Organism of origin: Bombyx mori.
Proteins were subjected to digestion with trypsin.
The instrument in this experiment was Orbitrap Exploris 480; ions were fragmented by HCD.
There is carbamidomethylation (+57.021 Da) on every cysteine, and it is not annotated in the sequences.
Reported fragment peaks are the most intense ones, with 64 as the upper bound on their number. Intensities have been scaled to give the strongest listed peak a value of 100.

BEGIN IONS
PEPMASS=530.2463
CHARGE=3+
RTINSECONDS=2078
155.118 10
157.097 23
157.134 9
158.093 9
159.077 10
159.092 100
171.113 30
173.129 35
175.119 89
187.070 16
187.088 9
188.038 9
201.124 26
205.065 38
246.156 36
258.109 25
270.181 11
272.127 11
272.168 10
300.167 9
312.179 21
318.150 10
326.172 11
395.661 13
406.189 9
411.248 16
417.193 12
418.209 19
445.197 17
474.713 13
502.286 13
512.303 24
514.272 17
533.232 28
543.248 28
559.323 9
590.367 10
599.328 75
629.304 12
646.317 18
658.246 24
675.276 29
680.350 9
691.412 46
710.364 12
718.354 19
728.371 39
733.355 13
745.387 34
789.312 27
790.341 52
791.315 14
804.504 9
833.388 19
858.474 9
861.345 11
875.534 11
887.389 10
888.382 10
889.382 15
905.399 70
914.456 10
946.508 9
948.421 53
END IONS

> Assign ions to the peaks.
175.12: y1 +R, 312.18: y2 +H, 411.25: y3 +V, 599.33: y5 +ST, 300.17: y5++, 728.37: y6 +E, 914.46: y7 +W, 675.28: b5, 158.09: y1-NH3, 710.36: y6-H2O, 658.25: b5-NH3, 159.09: imm. W

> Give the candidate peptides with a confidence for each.
KCEQEWESTVHR 99%
Probable second peptide in the scan: GLVMDHACR, charge 2, m/z 529.75; its peaks: 171.11: b2, 270.18: b3, 406.19: y3, 543.25: y4, 789.31: y6, 888.38: y7